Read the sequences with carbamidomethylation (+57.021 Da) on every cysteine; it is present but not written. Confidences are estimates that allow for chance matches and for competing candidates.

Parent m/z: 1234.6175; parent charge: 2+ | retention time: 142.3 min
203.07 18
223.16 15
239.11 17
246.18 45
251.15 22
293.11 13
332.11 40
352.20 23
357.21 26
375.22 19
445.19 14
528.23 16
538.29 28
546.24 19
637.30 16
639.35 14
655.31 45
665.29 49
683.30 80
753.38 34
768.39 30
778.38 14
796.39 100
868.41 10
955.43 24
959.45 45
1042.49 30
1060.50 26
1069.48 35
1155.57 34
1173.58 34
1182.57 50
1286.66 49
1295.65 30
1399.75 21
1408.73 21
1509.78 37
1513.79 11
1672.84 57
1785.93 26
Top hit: SDELTHLYTLILNSDNTYEVK
Estimated confidence: 99%
PTMs: none | Monoisotopic mass: 2467.2118 Da | Error: +3.5 ppm | Matched intensity: 98% | Bond coverage: 17 of 20 | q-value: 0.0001 | Protein match: Calreticulin (crt-1, P27798) | Residues: 160-180 | Measured neutral mass: 2467.220 Da
Peak annotations:
246.18: y2
375.22: y3
538.29: y4
753.38: y6
868.41: y7
955.43: y8
1069.48: y9
1182.57: y10
1295.65: y11
1408.73: y12
1509.78: y13
1672.84: y14
1785.93: y15
203.07: b2
332.11: b3
445.19: b4
546.24: b5
683.30: b6
796.39: b7
959.45: b8
1060.50: b9
1173.58: b10
1286.66: b11
1399.75: b12
1513.79: b13
357.21: y3-H2O
528.23: b5-H2O
665.29: b6-H2O
778.38: b7-H2O
1042.49: b9-H2O
1155.57: b10-H2O
655.31: a6
768.39: a7
223.16: int(HL-CO)
239.11: int(TH)
251.15: int(HL)
293.11: int(YE)
352.20: int(LTH)

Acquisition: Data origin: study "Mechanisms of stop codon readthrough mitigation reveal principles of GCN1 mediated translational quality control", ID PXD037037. Species listed for the study: Caenorhabditis elegans and Homo sapiens. Proteolysis was carried out with trypsin. MS/MS on Q Exactive HF, fragmentation by HCD.